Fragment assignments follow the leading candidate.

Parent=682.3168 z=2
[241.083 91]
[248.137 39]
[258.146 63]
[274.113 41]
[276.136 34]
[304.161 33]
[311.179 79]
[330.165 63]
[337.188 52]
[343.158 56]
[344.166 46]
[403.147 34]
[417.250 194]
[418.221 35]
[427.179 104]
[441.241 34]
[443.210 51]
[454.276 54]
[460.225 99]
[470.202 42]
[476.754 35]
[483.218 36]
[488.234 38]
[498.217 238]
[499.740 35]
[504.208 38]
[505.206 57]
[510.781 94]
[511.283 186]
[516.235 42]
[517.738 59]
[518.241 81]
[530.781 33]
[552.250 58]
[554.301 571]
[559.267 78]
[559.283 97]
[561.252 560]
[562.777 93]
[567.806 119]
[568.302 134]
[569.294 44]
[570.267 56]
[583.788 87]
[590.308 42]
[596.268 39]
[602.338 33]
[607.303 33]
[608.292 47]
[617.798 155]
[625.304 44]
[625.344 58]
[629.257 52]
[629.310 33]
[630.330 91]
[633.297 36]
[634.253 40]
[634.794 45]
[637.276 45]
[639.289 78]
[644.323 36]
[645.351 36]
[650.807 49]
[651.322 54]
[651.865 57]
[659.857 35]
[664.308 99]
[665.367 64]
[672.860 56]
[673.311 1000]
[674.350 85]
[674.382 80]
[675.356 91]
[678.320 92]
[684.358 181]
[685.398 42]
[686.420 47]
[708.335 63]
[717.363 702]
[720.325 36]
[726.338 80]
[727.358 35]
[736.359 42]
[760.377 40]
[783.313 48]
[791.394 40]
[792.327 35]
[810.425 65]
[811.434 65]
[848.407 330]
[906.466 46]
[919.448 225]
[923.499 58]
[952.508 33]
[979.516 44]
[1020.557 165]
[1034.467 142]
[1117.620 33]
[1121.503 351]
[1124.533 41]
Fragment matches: 304.16 -> y2; 417.25 -> y3; 554.30 -> y4; 717.36 -> y5; 848.41 -> y6; 919.45 -> y7; 460.23 -> y7++; 1034.47 -> y8; 517.74 -> y8++; 1121.50 -> y9; 561.25 -> y9++; 617.80 -> y10++; 330.17 -> b3; 516.24 -> b5; 552.25 -> y9-H2O++; 427.18 -> b4-H2O; 498.22 -> b5-H2O; 629.26 -> b6-H2O; 792.33 -> b7-H2O; 488.23 -> a5; 673.31 -> parent-H2O++
Candidate sequences:
#1 ELSDAMYHIER, 0.99
Mods: none
Molecular formula: C58H90N16O20S
Precursor mass error: -3.5 ppm
Intensity explained: 52%
Bond coverage: 9 of 10
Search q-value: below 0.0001
Neutral mass: 1362.619 Da
Stretches of unproven order: E10-R11

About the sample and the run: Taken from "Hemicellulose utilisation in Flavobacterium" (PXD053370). The sample derives from Flavobacterium sp. F52. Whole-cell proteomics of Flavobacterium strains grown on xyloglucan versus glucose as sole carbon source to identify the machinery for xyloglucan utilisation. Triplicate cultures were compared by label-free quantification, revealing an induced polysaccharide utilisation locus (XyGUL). Recorded for this sample: strain: DSM2064 (UW101); material: whole cells; medium: minimal A medium with glucose. Digestion was done with trypsin. Tandem mass spectra were obtained on Orbitrap Fusion.